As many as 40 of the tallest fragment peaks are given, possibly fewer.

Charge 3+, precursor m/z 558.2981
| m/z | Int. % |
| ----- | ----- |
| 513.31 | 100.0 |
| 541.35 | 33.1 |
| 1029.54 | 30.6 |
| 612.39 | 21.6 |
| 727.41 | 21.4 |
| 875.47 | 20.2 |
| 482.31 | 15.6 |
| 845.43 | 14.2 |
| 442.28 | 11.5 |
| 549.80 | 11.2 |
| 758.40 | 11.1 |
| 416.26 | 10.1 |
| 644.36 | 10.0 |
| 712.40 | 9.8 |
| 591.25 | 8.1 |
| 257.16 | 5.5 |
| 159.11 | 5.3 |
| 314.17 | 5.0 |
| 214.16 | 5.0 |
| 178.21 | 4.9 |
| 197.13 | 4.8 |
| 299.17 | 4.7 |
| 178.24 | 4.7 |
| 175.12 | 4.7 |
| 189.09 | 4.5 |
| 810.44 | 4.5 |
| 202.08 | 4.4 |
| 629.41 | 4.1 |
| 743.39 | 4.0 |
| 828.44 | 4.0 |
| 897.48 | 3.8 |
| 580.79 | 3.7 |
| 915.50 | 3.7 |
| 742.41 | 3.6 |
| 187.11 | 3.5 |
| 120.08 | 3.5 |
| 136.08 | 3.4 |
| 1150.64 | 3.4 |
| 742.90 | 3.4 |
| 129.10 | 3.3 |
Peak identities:
y1 175.12
y4 416.26
y5 513.31
y5²⁺ 257.16
y6 644.36
y7 758.40
y8 845.43
b4 442.28
b5 541.35
b6 612.39
b7 727.41
b9 915.50
b10 1029.54
b11²⁺ 580.79
y6-NH3²⁺ 314.17
b8-H2O 810.44
b9-H2O 897.48
internal-TS 189.09
internal-PV 197.13
internal-SN 202.08
Top candidate: RTALVAN(+0.98)TSNMPVAAR, 99%
Mods: deamidation on N7 | Chemical formula: C69H121N23O23S | Calculated mass: 1671.8726 Da | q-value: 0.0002 | Neutral mass: 1671.872 Da | Stretches of unproven order: R1-L4, V13-A15

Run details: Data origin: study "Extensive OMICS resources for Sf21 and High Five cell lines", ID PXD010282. The study covers Spodoptera frugiperda and Trichoplusia ni. Conditions of this sample: strain: High Five; material: cells; extract: tryptic peptides, high pH reversed-phase prefractionated; method: MaxQuant Andromeda peak list, HCD FTMS. Proteolytic enzyme: trypsin. Fragments with a clear isotope pattern were recalculated as singly charged ions.